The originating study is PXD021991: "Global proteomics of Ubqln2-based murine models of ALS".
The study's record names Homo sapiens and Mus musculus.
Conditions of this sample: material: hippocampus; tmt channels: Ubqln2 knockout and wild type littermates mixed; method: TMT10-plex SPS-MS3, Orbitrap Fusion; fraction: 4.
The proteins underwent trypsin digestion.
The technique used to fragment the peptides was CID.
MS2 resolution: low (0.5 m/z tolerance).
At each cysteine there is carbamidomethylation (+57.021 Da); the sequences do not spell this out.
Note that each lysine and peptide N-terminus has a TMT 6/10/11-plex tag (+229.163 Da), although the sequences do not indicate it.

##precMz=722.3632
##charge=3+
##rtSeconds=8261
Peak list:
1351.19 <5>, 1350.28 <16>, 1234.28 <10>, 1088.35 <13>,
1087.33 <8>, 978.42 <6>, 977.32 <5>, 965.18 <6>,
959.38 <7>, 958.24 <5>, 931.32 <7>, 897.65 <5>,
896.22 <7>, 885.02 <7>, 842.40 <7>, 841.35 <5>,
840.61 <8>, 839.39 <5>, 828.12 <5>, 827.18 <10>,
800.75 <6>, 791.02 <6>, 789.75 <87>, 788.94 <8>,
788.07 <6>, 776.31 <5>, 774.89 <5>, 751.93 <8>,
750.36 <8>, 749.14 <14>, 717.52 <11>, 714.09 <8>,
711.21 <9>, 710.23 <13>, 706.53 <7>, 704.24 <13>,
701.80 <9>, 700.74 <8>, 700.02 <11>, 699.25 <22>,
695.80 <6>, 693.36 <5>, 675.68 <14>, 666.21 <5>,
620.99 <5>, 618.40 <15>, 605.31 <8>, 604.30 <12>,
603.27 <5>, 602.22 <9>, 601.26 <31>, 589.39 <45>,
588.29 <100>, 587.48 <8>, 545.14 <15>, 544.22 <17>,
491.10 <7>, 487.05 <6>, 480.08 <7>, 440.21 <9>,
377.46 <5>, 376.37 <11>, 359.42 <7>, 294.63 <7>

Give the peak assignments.
376.37: y1 +K
491.10: y2 +D
588.29: y3 +P
294.63: y3(2+)
717.52: y4 +E
931.32: y6 +DV
604.30: y8(2+) +EF
601.26: b3 +ELE
827.18: b5 +PE
958.24: b6 +M
1087.33: b7 +E
544.22: b7(2+)
1234.28: b8 +F
675.68: b9(2+) +D
789.75: b11(2+) +VE
699.25: y4-H2O
666.21: b9-H2O(2+)
589.39: y3 isotope
602.22: b3 isotope
828.12: b5 isotope

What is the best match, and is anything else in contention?
ELEPEMEFDVEPDK
Confidence: 99%